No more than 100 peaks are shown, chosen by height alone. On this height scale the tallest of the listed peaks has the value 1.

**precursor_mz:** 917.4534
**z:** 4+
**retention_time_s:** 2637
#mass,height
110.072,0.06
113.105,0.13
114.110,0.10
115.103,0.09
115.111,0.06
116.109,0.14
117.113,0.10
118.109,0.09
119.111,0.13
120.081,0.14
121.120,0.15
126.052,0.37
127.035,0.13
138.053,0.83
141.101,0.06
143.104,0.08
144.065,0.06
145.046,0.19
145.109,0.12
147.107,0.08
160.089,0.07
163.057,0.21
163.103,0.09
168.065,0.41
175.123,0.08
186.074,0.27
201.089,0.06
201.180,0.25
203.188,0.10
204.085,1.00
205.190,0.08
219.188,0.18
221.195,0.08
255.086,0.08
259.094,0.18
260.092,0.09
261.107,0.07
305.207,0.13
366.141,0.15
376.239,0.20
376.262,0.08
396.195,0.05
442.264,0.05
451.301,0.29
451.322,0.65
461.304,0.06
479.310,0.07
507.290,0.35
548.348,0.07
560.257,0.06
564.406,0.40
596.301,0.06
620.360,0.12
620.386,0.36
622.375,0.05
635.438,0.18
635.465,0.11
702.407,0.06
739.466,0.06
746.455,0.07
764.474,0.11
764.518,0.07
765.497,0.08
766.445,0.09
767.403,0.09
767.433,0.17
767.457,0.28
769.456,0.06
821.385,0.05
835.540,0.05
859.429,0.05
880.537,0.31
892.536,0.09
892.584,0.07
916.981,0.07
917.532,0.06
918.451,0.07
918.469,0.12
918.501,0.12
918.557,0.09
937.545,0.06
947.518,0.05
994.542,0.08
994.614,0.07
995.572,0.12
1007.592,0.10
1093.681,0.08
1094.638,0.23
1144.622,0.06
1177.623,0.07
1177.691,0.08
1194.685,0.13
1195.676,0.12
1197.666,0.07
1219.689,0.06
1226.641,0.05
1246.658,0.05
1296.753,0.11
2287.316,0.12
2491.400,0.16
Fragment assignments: [(451.32, "y1"), (564.41, "y2"), (635.44, "y3"), (764.47, "y4"), (892.54, "y6"), (507.29, "b2"), (620.39, "b3"), (767.43, "b4"), (880.54, "b5"), (1194.69, "b8"), (1177.62, "y9-H2O"), (138.05, "ox HexNAc fragment"), (144.07, "ox HexNAc fragment"), (168.07, "ox HexNAc-2H2O"), (186.07, "ox HexNAc-H2O"), (204.09, "ox HexNAc"), (366.14, "ox HexHexNAc"), (1144.62, "Y0²⁺"), (2491.40, "Y1"), (201.09, "AE internal"), (113.11, "reporter ion"), (114.11, "reporter ion"), (115.10, "reporter ion"), (115.11, "reporter ion"), (116.11, "reporter ion"), (117.11, "reporter ion"), (118.11, "reporter ion"), (119.11, "reporter ion"), (121.12, "reporter ion")]
Leading candidate: [+304.2054]-AMLFINVTSDGAEALK[+304.2054] carrying about 1379 Da of N-glycan of unsettled composition
Assignment confidence: 0.90
Observed mass: 3665.784 Da

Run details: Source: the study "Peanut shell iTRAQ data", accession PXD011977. The sample originates from Arachis hypogaea. Sample details: run type: fraction series; material: shell; extract: high-pH reversed-phase peptide fraction; itraq channels: mixed treatment conditions. Digestion of the proteins employed trypsin. Note that the instrument was TripleTOF 5600.